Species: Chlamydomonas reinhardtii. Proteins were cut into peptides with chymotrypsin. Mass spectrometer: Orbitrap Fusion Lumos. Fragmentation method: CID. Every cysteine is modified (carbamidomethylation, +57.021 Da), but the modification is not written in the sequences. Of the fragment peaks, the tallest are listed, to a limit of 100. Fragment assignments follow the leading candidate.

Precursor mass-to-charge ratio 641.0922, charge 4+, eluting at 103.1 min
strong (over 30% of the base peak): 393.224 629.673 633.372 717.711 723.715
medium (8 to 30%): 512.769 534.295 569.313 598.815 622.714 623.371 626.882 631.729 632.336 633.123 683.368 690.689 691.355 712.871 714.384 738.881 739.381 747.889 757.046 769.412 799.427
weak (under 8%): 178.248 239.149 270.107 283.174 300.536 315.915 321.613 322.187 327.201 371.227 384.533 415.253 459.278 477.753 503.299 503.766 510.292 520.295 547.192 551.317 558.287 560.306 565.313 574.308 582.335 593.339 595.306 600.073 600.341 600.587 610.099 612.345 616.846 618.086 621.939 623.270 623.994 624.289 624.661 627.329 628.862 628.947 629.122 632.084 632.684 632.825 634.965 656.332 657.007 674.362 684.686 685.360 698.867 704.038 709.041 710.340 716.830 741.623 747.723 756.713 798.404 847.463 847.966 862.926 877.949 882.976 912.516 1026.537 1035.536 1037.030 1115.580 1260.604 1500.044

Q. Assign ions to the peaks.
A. 322.187 (y2), 393.224 (y3), 477.753 (b9 2+), 503.766 (y9-H2O 2+), 512.769 (y9 2+), 534.295 (b10 2+), 560.306 (y10-H2O 2+), 565.313 (b15 3+), 569.313 (y10 2+), 593.339 (y5), 598.815 (b11 2+), 616.846 (y11-H2O 2+), 656.332 (b12 2+), 657.007 (b18 3+), 674.362 (y12-H2O 2+), 683.368 (y12 2+), 690.689 (b19 3+), 712.871 (b13 2+), 723.715 (b20 3+), 738.881 (y13-H2O 2+), 739.381 (y13-NH3 2+), 747.889 (y13 2+), 769.412 (b14 2+), 799.427 (b22 3+), 847.463 (b15 2+), 847.966 (b15 2+ 13C), 882.976 (b16 2+), 1026.537 (b19-H2O 2+), 1035.536 (b19 2+)

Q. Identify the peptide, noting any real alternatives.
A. GPQSRTVEVLEDLLRAGM[+15.9949]TVARF (confidence 0.99)

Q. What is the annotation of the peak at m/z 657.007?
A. Ion b18 3+ is the peak at m/z 657.007: the first 18 residues (GPQSRTVEVLEDLLRAGM), charge 3+.

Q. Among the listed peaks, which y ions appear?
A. y2, y3, y5, y9, y10, y12 and y13.

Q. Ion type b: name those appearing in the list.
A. b9, b10, b11, b12, b13, b14, b15, b16, b18, b19, b20 and b22.